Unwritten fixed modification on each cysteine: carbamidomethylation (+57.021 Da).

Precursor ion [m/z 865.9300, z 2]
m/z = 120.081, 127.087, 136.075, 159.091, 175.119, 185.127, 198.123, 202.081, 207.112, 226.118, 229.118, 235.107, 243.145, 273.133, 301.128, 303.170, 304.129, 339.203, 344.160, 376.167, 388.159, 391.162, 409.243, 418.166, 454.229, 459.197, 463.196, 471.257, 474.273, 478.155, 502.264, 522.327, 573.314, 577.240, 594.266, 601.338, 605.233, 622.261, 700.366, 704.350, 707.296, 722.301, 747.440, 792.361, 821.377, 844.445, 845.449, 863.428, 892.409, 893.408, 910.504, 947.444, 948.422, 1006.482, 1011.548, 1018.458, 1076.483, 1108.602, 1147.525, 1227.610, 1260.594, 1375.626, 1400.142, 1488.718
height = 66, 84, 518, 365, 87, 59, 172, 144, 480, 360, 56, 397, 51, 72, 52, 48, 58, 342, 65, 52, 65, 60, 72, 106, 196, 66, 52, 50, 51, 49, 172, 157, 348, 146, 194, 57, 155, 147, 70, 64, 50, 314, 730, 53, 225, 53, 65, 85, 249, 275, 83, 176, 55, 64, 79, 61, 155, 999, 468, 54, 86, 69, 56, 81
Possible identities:
1) AYSNWPTYPQLYVK at M+1, 90%
PTMs: none; Theoretical neutral mass: 1728.8512 Da; Matched intensity: 57%; Bond coverage: 7 of 13; From protein: Glutaredoxin-3 (GLRX3, O76003)
Ion assignments: {"y9": 1108.602, "y6": 747.440, "imm Y": 136.075, "a2": 207.112, "b2": 235.107, "imm W": 159.091, "int PQ": 226.118, "int PQL": 339.203, "a5": 594.266, "int PQ-CO": 198.123, "int YPQL": 502.264, "y4": 522.327, "b5-NH3": 605.233, "b5": 622.261, "int SN": 202.081, "y7": 910.504, "y8": 1011.548, "int NW-CO": 273.133, "y3": 409.243, "int PTYPQL": 700.366, "int SNW": 388.159, "b3-H2O": 304.129, "int PQLYV": 601.338, "int NW": 301.128}

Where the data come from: The biological source of the sample is Homo sapiens. Experimental condition: material: cultured cells; fraction: HILIC fraction 10. Enzymatic digestion was performed using trypsin. Fragmented using HCD.